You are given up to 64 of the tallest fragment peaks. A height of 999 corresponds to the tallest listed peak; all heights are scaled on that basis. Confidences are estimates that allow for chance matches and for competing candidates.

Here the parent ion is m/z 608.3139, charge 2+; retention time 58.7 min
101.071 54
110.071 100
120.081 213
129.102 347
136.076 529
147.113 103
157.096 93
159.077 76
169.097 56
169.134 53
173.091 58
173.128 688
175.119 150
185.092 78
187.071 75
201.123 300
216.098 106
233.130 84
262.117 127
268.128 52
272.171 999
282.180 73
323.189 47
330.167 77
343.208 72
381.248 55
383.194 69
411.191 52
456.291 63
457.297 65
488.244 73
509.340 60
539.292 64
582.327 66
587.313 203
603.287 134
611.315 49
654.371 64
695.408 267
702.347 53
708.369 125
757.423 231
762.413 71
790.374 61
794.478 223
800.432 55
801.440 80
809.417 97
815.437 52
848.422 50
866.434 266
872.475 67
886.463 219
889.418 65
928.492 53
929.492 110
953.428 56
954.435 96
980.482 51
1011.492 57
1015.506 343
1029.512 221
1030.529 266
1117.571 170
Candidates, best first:
1) TVEEGIVTDPR | almost certain
Calculated mass: 1214.6143 Da; Error: -0.9 ppm; Matched intensity: 36%; Bonds covered: 7 of 10; Residues the ladder does not order: T1-V2, G5-I6, T8-D9
Annotated peaks: 272.171: y2 | 173.128: a2 | 1015.506: y9 | 201.123: b2 | 757.423: y7 | 886.463: y8 | 587.313: y5 | 175.119: y1 | 330.167: b3 | 488.244: y4

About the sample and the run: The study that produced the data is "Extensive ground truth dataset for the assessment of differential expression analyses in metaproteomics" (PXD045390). Proteins were digested with trypsin. Setup: Orbitrap Exploris 480, HCD.